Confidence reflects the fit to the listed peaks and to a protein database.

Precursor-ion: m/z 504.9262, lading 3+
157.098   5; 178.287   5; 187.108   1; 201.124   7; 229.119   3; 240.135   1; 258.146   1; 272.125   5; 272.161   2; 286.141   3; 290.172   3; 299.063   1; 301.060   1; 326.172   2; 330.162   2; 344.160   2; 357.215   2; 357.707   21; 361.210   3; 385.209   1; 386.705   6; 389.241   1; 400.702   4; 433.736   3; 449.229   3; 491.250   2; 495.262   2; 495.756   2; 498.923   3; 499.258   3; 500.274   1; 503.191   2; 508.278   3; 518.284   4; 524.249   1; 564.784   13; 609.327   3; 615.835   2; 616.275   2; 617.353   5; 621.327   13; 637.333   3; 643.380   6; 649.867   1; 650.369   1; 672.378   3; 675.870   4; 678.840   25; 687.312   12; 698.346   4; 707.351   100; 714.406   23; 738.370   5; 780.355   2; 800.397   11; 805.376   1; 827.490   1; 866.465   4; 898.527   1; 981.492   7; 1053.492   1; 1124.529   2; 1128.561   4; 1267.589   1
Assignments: 157.098 b2+, 201.124 internal-DL-CO, 229.119 internal-DL, 240.135 internal-KE-H2O, 258.146 internal-KE, 272.125 b3+, 272.161 y2-H2O+, 286.141 internal-GDL, 290.172 y2+, 357.215 a4+, 361.210 y3+, 385.209 b4+, 433.736 y7++, 491.250 y8++, 498.923 p-H2O+++, 499.258 p-H2O+++ isotope, 508.278 y4+, 564.784 y9++, 609.327 y5+, 621.327 y10++, 678.840 y11++, 698.346 y12-H2O++, 707.351 y12++, 738.370 y6+, 866.465 y7+, 981.492 y8+, 1128.561 y9+
Best match: VGDLFDKETFAE(me)K [90%]
Mods: methylation on E12
Formula: C69H105N15O23
Calculated monoisotopic mass: 1511.7508 Da
Precursor mass error: +4.0 ppm
Share of listed intensity explained: 61%
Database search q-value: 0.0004
Organism: Escherichia coli
Observed mass: 1511.757 Da

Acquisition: organism=Escherichia coli. Conditions of this sample: fraction: peptide SEC fraction 10. Protease for the digest: trypsin. Acquired on Orbitrap Fusion Lumos with HCD.